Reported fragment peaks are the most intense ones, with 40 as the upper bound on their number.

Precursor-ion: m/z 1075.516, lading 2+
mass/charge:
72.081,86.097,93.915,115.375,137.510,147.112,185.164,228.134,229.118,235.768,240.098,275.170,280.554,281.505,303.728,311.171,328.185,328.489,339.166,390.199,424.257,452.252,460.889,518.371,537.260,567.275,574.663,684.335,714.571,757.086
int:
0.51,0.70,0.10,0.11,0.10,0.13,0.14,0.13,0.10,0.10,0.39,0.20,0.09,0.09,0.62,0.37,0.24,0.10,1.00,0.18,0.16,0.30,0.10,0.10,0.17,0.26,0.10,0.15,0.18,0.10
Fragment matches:
ion	m/z
y1 +K	147.112
y2 +Q	275.170
y3 +D	390.199
y4 +F	537.260
y5 +F	684.335
b2 +[Gln->pyro-Glu]-QQ	240.098
b3 +V	339.166
b4 +I	452.252
b5 +D	567.275
a3	311.171
a4	424.257
internal QV	228.134
internal ID	229.118
internal VID	328.185
V immonium	72.081
L/I immonium	86.097
Candidate peptides:
1) [Gln->pyro-Glu]-QQVIDLNDSAVNWFFDQK - 0.99
PTMs: cyclisation to pyroglutamate on the N-terminus; Theoretical neutral mass: 2149.0116 Da; Share of listed intensity explained: 71%; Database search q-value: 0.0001; Source protein: Pore-forming protein (R53137_KAKDMLNK_00152, A0ABN9YJT5); Measured neutral mass: 2149.017 Da

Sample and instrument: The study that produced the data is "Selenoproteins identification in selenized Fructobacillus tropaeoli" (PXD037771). Sampled organism(s): Fructobacillus tropaeoli. Sample details: strain: CRL 2034; material: cell-free extract; medium: MRSf; time: 24 h growth; extract: size-exclusion chromatography selenium peak fraction, trypsin digest. Proteins were proteolysed with trypsin. Fragmentation was carried out by HCD, with Q Exactive HF as the instrument.